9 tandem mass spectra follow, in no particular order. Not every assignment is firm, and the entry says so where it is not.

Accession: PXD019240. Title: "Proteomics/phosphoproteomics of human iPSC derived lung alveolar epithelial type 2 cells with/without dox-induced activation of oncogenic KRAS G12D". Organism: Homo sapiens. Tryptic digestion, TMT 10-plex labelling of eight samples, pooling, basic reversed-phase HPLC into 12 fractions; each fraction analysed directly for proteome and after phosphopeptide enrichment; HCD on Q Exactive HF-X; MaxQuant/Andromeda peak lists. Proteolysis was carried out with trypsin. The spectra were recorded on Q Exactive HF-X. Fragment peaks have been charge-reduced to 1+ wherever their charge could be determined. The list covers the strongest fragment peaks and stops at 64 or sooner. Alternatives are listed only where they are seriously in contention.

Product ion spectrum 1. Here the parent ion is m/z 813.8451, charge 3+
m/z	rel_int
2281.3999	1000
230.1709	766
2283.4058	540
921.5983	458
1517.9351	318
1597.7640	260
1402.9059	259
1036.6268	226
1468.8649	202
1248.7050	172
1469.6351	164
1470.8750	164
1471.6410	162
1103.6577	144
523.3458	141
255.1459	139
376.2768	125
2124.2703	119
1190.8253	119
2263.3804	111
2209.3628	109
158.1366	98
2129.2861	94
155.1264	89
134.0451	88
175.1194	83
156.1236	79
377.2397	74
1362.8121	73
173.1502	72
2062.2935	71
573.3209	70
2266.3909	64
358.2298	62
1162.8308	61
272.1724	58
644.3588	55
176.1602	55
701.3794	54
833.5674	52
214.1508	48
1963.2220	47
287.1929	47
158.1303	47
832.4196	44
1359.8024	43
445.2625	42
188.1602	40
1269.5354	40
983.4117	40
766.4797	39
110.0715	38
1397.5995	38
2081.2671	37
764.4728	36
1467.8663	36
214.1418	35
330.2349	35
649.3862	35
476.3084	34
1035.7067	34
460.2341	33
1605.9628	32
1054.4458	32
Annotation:
y1 +K[+229.1629]	376.28
y4 +GK[+229.1629]M	921.60
y5 +D	1036.63
y7 +PD	1248.71
y8 +K[+229.1629]	1605.96
y9 +K[+229.1629]	1963.22
y10 +V	2062.29
b1 +[+229.1629]-F	377.24
b2 +V	476.31
b3 +K[+229.1629]	833.57
b4 +K[+229.1629]	1190.83
b6 +PD	1402.91
b7 +D	1517.94
a4	1162.83
intact tag	230.17
Top hit: [+229.1629]-FVK[+229.1629]K[+229.1629]PDDGK[+229.1629]MK[+229.1629] via the M+1 peak
Probability: 99%
Lower-ranked matches: none
PTMs: a TMT 6/10/11-plex tag on the N-terminus, a TMT 6/10/11-plex tag on K3, a TMT 6/10/11-plex tag on K4, a TMT 6/10/11-plex tag on K9 and a TMT 6/10/11-plex tag on K11
Intensity explained: 35%

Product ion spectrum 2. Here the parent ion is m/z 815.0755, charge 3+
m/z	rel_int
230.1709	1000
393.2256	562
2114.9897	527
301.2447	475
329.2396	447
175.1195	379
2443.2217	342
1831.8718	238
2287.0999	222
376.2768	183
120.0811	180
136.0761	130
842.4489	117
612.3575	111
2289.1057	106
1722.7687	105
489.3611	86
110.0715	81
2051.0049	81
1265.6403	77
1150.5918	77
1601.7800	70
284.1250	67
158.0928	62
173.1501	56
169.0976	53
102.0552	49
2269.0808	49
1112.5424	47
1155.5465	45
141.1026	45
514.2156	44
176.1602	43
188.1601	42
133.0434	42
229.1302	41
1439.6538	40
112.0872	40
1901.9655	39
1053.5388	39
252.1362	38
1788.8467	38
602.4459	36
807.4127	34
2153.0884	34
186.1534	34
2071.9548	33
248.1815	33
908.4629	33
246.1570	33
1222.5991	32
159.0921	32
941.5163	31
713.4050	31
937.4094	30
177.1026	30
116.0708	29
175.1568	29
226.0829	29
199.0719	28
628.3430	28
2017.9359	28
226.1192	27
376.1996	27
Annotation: -
Top hit: unidentified

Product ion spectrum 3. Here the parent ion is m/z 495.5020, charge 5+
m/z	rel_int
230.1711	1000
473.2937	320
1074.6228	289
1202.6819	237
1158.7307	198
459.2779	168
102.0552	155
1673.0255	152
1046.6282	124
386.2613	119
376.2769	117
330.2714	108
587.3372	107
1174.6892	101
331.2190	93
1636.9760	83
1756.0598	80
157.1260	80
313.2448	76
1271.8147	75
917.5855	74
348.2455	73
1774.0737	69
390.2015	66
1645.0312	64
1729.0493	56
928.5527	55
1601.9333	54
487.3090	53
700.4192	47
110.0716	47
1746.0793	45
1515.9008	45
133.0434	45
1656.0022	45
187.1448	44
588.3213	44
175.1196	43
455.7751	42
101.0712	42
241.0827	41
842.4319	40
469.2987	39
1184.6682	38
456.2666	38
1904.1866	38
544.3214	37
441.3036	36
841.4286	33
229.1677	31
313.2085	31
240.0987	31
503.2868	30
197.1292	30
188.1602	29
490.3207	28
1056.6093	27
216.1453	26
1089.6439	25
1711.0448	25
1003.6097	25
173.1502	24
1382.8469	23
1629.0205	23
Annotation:
y1 +K[+229.1629]	376.28
y2 +N[-17.0265]	473.29
y3 +N	587.34
y4 +L	700.42
y6 +K[+229.1629]T	1158.73
y7 +I	1271.81
b1 +[+229.1629]-T	331.22
b2 +Q	459.28
b3 +E	588.32
b5 +K[+229.1629]E	1074.62
b6 +Q	1202.68
b8 +IK[+229.1629]	1673.03
b9 +T	1774.07
y2-NH3	456.27
y8-NH3	1382.85
b4-NH3	928.55
b5-H2O	1056.61
b6-H2O	1184.67
b8-NH3	1656.00
b9-H2O	1756.06
a5	1046.63
a6	1174.69
a8	1645.03
a9	1746.08
int. EK[+229.1629]-H2O	469.30
int. EK[+229.1629]	487.31
Q immonium	101.07
E immonium	102.06
intact tag	230.17
Top hit: [+229.1629]-TQEK[+229.1629]EQIK[+229.1629]TLNN[-17.0265]K[+229.1629]
Probability: 50%
Lower-ranked matches: [+229.1629]-TQEK[+229.1629]EQIK[+229.1629]TLN[-17.0265]NK[+229.1629] (25%)
Localization is not certain.

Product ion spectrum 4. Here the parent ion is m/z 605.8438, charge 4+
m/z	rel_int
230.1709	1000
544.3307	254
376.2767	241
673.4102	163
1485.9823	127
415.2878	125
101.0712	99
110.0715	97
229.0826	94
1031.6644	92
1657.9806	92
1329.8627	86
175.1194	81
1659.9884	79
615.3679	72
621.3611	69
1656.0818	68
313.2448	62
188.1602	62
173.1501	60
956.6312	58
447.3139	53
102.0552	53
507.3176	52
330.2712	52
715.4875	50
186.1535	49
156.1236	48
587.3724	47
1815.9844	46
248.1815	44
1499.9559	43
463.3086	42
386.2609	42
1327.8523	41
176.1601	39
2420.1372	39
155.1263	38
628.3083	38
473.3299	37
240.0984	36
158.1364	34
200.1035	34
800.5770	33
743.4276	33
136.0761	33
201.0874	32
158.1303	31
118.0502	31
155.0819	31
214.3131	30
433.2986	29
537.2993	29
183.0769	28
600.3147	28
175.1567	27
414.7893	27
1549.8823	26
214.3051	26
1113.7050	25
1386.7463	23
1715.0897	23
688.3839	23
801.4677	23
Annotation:
y1 +K[+229.1629]	376.28
y2 +M	507.32
y3 +N	621.36
y9	1549.88
b2 +K[+229.1629]G	415.29
b3 +E	544.33
b4 +A	615.37
b5 +Q	743.43
a1	330.27
a4	587.37
Q immonium	101.07
E immonium	102.06
intact tag	230.17
Top hit: K[+229.1629]GEAQQSNK[+229.1629]ELQNMK[+229.1629]
Probability: 95%
Lower-ranked matches: [+229.1629]-KGEAQQSNK[+229.1629]ELQNMK[+229.1629] (5%)
Localization is not certain.
PTMs: a TMT 6/10/11-plex tag on K1, a TMT 6/10/11-plex tag on K9 and a TMT 6/10/11-plex tag on K15
Intensity explained: 46%

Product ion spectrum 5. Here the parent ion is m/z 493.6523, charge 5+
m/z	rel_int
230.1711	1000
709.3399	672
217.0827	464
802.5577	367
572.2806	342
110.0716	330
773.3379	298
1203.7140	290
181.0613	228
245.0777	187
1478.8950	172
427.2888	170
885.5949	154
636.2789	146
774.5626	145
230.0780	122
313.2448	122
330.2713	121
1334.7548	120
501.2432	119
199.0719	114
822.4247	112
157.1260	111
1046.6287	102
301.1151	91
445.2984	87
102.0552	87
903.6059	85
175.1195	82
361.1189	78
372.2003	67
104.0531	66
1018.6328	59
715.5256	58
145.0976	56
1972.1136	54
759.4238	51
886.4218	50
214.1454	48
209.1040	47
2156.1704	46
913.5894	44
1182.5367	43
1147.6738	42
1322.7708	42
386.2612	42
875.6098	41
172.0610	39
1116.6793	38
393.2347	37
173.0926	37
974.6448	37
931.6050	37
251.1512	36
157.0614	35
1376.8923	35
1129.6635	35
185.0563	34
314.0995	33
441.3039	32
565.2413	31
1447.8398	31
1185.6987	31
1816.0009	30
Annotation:
y1 +R	175.12
y4 +ENM[+15.9949]	565.24
y5 +A	636.28
y6 +H	773.34
y7 +I	886.42
b2 +DE	245.08
b5 +SK[+229.1629]K[+229.1629]	1046.63
b6 +T	1147.67
y3-CH4SO	372.20
y4-CH4SO	501.24
y5-CH4SO	572.28
y6-CH4SO	709.34
y7-CH4SO	822.42
y10-CH4SO	1182.54
y15-CH4SO	2156.17
b3-H2O	314.10
b6-H2O	1129.66
a2	217.08
a5	1018.63
int. AND	301.12
int. NDM	361.12
int. SK[+229.1629]K[+229.1629]	802.56
int. SK[+229.1629]K[+229.1629]T	903.61
int. ESK[+229.1629]K[+229.1629]	931.61
E immonium	102.06
M immonium	104.05
H immonium	110.07
intact tag	230.17
Top hit: DESK[+229.1629]K[+229.1629]TANDMIHAENM[+15.9949]R
Probability: 99%
Lower-ranked matches: none
PTMs: a TMT 6/10/11-plex tag on K4, a TMT 6/10/11-plex tag on K5 and oxidation on M16
Intensity explained: 64%

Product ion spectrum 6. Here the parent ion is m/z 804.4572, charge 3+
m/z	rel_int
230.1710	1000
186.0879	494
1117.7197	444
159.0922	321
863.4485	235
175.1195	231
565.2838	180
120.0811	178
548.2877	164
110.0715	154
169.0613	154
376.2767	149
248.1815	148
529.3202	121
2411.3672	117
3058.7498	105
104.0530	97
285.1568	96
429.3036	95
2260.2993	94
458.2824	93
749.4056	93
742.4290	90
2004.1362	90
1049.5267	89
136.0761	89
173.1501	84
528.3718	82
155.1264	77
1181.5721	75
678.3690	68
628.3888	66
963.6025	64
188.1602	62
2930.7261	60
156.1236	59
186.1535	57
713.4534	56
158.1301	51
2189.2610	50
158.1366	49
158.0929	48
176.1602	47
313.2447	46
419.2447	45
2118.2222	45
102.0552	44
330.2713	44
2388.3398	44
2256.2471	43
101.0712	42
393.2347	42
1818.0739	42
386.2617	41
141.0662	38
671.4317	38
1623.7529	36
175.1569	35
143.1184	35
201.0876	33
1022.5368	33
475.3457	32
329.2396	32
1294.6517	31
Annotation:
y1 +K[+229.1629]	376.28
y2 +V	475.35
y6	1117.72
b1 +[+229.1629]-Y	393.23
b3 +GD	565.28
b4 +L	678.37
b5 +A	749.41
b6 +N	863.45
b7 +W	1049.53
M immonium	104.05
Y immonium	136.08
W immonium	159.09
intact tag	230.17
Top hit: [+229.1629]-YGDLANWMIPGK[+229.1629]MVK[+229.1629] via the M+1 peak
Probability: 99%
Lower-ranked matches: none
PTMs: a TMT 6/10/11-plex tag on the N-terminus, a TMT 6/10/11-plex tag on K12 and a TMT 6/10/11-plex tag on K15
Intensity explained: 41%

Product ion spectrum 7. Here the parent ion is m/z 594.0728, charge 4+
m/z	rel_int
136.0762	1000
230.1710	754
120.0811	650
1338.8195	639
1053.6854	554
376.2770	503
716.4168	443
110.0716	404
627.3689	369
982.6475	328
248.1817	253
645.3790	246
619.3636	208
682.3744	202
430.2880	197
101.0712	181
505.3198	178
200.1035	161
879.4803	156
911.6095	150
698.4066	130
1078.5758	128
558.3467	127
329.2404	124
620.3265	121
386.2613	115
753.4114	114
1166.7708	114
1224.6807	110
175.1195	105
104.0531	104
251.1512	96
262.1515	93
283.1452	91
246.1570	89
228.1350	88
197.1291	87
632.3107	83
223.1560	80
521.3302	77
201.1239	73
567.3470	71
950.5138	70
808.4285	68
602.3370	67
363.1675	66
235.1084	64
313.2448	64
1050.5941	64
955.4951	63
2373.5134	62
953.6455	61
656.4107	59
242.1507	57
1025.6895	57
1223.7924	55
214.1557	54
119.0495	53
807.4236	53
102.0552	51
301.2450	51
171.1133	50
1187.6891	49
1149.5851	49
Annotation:
y1 +K[+229.1629]	376.28
y2 +E	505.32
y3 +N	619.36
y5 +GM	807.42
b1 +[+229.1629]-V	329.24
b2 +T	430.29
b3 +Q	558.35
b4 +S	645.38
b5 +A	716.42
b6 +Y	879.48
b7 +A	950.51
b8 +Q	1078.58
y3-NH3	602.34
b4-H2O	627.37
b5-H2O	698.41
a1	301.25
int. AQ	200.10
int. QI-CO	214.16
int. VQ	228.14
int. AY	235.11
int. QI	242.15
int. YAQ	363.17
Q immonium	101.07
E immonium	102.06
M immonium	104.05
F immonium	120.08
Y immonium	136.08
intact tag	230.17
y5+i	808.43
Top hit: [+229.1629]-VTQSAYAQIVQFGMNEK[+229.1629] via the M+1 peak
Probability: 99%
Lower-ranked matches: none
PTMs: a TMT 6/10/11-plex tag on the N-terminus and a TMT 6/10/11-plex tag on K17
Intensity explained: 57%

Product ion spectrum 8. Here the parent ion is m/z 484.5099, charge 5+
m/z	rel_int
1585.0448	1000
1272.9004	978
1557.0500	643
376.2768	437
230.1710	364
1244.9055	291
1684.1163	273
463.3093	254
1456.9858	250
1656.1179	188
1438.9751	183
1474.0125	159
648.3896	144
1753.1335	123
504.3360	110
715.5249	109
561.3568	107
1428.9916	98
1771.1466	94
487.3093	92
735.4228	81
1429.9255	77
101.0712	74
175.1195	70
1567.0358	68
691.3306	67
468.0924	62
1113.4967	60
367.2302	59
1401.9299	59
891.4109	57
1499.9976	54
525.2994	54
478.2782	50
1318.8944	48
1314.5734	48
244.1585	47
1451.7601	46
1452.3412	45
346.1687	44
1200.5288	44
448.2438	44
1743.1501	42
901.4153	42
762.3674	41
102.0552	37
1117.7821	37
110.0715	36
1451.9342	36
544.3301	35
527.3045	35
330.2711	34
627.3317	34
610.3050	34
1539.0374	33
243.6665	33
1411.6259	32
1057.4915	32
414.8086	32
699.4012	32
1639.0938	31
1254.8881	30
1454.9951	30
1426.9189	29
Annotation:
y1 +K[+229.1629]	376.28
y2 +Q	504.34
y3 +G	561.36
y4 +S	648.39
y5 +S	735.42
y8(2+) +SQV	525.30
b2 +K[+229.1629]K[+229.1629]	715.52
b3(2+) +L	414.81
b5 +SK[+229.1629]	1272.90
b7 +PS	1456.99
b8 +Q	1585.04
b9 +V	1684.12
b10 +S	1771.15
y2-NH3	487.31
y2-NH3(2+)	244.16
y3-NH3	544.33
b5-H2O	1254.89
b7-H2O	1438.98
b8-H2O	1567.04
b10-H2O	1753.13
a1	330.27
a5	1244.91
a7	1428.99
a8	1557.05
a9	1656.12
a10	1743.15
Q immonium	101.07
intact tag	230.17
Top hit: K[+229.1629]K[+229.1629]LSK[+229.1629]PSQVSSGQK[+229.1629]
Probability: 85%
Lower-ranked matches: [+229.1629]-KK[+229.1629]LSK[+229.1629]PSQVSSGQK[+229.1629] (15%)
Localization is not certain.
PTMs: a TMT 6/10/11-plex tag on K1, a TMT 6/10/11-plex tag on K2, a TMT 6/10/11-plex tag on K5 and a TMT 6/10/11-plex tag on K14
Intensity explained: 76%

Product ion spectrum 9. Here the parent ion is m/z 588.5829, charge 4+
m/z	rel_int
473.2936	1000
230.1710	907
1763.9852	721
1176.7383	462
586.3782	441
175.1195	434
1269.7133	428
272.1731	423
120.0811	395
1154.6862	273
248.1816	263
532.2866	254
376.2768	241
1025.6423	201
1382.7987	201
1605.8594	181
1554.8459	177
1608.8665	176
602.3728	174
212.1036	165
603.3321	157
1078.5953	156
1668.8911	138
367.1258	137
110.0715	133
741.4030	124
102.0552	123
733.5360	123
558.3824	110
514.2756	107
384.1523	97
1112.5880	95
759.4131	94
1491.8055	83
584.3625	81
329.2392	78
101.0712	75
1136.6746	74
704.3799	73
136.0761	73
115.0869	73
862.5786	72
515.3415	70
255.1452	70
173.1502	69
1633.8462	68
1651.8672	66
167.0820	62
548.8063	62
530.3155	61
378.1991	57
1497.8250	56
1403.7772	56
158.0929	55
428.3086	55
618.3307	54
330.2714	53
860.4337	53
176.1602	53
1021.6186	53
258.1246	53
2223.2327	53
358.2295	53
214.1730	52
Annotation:
y1 +K[+229.1629]	376.28
y2 +K[+229.1629]	733.54
y3 +E	862.58
y4 +Y	1025.64
y5 +E	1154.69
y6 +D	1269.71
y7 +I	1382.80
y8 +D	1497.83
y9 +G	1554.85
y10 +N	1668.89
b2 +[+229.1629]-KD	473.29
b3 +L	586.38
y5-H2O	1136.67
y10-NH3	1651.87
a1	330.27
a3	558.38
int. PNGD	384.15
E immonium	102.06
Y immonium	136.08
intact tag	230.17
Top hit: [+229.1629]-KDLPNGDIDEYEK[+229.1629]K[+229.1629]
Probability: 85%
Lower-ranked matches: K[+229.1629]DLPNGDIDEYEK[+229.1629]K[+229.1629] (15%)
Localization is not certain.
PTMs: a TMT 6/10/11-plex tag on the N-terminus, a TMT 6/10/11-plex tag on K13 and a TMT 6/10/11-plex tag on K14
Intensity explained: 44%